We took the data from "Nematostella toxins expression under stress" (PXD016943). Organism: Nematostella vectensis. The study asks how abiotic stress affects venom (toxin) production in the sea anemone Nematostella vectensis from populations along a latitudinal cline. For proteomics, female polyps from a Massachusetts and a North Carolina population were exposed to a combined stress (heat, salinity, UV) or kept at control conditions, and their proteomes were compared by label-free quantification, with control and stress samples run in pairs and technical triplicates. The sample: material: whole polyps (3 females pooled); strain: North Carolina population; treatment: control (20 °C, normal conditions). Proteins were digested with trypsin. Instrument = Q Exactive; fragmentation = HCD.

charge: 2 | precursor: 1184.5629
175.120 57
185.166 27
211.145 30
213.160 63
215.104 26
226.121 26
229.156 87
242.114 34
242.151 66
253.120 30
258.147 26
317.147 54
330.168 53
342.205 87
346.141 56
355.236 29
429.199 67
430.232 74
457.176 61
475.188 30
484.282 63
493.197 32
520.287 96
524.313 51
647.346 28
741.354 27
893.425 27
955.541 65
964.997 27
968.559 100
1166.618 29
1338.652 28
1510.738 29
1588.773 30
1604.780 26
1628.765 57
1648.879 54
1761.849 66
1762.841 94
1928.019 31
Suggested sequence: VDVDVNSETAESEGITAMPTFR
Confidence in the match: highly likely
Precursor error: +9.0 ppm; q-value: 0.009; Source protein: Thioredoxin (NEMVEDRAFT_v1g236543, A7RQN2); Location: 54-75; Precursor neutral mass: 2367.111 Da; Order not shown by the fragments: V1-D2, V3-D4, V5-E8, T9-A10, E11-M18, P19-F21
Explained peaks: 175.12 = y1+, 215.10 = b2+, 429.20 = b4+, 520.29 = y4+, 1338.65 = y12+, 1510.74 = y14+, 1628.77 = b16-H2O+